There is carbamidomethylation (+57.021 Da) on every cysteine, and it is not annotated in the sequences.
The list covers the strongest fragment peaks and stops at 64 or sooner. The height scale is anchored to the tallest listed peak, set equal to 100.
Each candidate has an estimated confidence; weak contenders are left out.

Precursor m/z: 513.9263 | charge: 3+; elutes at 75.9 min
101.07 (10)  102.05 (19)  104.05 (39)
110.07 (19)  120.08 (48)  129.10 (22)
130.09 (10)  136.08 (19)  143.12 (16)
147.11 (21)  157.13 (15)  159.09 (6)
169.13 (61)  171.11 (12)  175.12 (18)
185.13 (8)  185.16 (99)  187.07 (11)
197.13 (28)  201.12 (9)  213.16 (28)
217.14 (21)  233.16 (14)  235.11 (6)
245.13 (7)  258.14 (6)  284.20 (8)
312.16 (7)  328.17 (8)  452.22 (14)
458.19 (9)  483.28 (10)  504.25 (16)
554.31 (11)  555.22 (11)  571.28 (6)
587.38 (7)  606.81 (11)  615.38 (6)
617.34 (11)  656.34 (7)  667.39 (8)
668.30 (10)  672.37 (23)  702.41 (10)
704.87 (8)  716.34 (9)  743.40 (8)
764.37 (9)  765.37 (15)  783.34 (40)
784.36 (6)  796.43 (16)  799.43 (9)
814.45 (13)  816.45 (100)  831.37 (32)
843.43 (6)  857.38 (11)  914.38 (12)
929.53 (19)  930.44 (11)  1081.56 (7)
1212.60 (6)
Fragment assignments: 104.05 immonium M | 129.10 y_1-18 | 147.11 y_1 | 102.05 immonium E | 110.07 immonium H | 796.43 y_7 | 554.31 y_5 | 606.81 y_11^2+ | 101.07 immonium Q | 130.09 y_1-17 | 483.28 y_4 | 201.12 y_2-17 | 704.87 y_13^2+ | 328.17 b_3 | 667.39 y_6 | 1081.56 y_10 | 656.34 y_12^2+ | 1212.60 y_11
Top hit: MPVMDGIELAHQAK
Conf.: confident, 99%
Alternatives: none
Modifications: none; Calculated mass: 1538.7585 Da; Precursor mass error: -0.9 ppm; Bond coverage: 9 of 13
Likely interfering peptide: VINDLDIVK (2+, m/z 514.80): 213.16 b_2 | 587.38 y_5 | 702.41 y_6 | 816.45 y_7 | 929.53 y_8

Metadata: Peptides were generated by digestion with trypsin. Run on Orbitrap Exploris 480, fragmented with HCD.